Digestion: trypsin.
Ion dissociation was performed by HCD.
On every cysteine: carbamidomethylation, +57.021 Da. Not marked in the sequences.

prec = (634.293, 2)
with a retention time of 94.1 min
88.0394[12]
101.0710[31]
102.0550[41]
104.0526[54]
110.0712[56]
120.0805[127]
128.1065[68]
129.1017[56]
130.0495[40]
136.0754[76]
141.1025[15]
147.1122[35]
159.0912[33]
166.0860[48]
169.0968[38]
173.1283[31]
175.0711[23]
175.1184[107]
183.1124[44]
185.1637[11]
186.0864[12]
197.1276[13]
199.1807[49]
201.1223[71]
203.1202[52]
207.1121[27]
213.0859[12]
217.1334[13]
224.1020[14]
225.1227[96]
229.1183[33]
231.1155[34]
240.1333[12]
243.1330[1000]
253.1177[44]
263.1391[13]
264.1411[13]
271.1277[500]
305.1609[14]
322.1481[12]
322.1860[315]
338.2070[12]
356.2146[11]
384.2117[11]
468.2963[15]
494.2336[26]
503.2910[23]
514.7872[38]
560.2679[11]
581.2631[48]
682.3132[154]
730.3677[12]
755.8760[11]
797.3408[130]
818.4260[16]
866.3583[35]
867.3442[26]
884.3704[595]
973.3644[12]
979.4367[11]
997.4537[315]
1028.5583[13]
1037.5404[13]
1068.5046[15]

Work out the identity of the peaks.
243.1330 -> a2, 884.3704 -> y8, 271.1277 -> b2, 322.1860 -> y2, 997.4537 -> y9, 682.3132 -> y6, 797.3408 -> y7, 120.0805 -> Imm-F, 175.1184 -> y1, 201.1223 -> int. IS, 581.2631 -> y5, 183.1124 -> int. IS-18, 253.1177 -> b2-18, 130.0495 -> a1, 866.3583 -> y8-18, 173.1283 -> int. IS-28, 867.3442 -> y8-17, 494.2336 -> y4, 305.1609 -> y2-17, 88.0394 -> Imm-D, 384.2117 -> b3, 356.2146 -> a3, 979.4367 -> y9-18

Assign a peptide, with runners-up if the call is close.
[Acetyl]-DIISDTSGDFR, probability 0.99